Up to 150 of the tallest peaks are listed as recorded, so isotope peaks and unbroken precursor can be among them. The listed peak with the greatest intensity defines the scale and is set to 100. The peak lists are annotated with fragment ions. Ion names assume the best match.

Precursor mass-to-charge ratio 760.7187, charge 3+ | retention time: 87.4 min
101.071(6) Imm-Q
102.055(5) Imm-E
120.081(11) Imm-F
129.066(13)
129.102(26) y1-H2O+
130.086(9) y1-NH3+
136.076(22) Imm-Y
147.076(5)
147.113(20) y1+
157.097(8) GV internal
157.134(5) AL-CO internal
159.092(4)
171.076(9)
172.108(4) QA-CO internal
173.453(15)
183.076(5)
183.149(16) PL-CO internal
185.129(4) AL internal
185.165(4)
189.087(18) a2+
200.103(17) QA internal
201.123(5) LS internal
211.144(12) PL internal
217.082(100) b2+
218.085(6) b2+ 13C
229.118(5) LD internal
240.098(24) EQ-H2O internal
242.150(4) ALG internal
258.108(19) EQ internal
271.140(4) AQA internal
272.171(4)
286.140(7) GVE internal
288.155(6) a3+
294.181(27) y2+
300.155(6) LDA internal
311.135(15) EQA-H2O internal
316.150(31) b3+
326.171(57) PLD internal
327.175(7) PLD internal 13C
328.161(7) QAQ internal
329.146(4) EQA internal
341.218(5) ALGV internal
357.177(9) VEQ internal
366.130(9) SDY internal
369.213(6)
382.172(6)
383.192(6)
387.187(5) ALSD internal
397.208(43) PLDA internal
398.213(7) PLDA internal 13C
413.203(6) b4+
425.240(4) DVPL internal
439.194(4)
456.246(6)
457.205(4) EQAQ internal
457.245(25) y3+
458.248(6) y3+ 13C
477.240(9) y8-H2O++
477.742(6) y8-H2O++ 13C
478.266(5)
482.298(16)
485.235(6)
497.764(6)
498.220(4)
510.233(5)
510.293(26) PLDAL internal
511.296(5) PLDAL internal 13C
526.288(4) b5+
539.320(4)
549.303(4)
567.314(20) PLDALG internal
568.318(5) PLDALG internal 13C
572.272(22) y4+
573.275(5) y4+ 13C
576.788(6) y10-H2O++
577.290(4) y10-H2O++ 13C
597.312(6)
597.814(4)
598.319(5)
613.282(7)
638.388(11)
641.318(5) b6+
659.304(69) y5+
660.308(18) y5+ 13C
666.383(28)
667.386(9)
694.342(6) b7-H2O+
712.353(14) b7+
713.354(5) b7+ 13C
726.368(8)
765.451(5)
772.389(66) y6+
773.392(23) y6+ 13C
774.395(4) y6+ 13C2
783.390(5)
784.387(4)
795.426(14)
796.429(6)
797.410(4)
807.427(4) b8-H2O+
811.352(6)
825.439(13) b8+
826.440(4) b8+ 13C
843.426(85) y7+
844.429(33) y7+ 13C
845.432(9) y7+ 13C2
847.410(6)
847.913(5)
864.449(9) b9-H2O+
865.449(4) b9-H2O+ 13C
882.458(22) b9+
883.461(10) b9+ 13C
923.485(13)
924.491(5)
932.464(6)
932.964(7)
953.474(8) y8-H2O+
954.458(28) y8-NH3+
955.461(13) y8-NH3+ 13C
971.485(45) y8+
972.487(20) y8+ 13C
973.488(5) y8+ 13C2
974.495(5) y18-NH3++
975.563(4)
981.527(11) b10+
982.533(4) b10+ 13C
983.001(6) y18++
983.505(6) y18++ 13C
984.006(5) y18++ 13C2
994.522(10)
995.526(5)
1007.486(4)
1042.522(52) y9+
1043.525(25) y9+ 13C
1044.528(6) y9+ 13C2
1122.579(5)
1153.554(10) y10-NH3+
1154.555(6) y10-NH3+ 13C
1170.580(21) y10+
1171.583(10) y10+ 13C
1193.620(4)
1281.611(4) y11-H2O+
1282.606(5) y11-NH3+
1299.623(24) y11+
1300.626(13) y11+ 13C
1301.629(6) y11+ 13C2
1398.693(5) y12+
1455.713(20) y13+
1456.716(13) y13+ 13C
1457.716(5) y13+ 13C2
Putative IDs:
#1 TDVPLDALGVEQAQALSDYFK (high, 99%)
Modifications: none
Calculated mass: 2279.1321 Da
Matched intensity: 82%
Cleavages seen: 19 of 20
Measured neutral mass: 2279.134 Da
Residues the ladder does not order: T1-D2

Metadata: The study covers Sulfurospirillum multivorans and Sulfurospirillum cavolei NBRC 109482. Experimental condition: material: cells; extract: crude extract, short SDS gel cleanup. Digestion was done with trypsin. MS2 spectra: HCD, acquired on Orbitrap Fusion.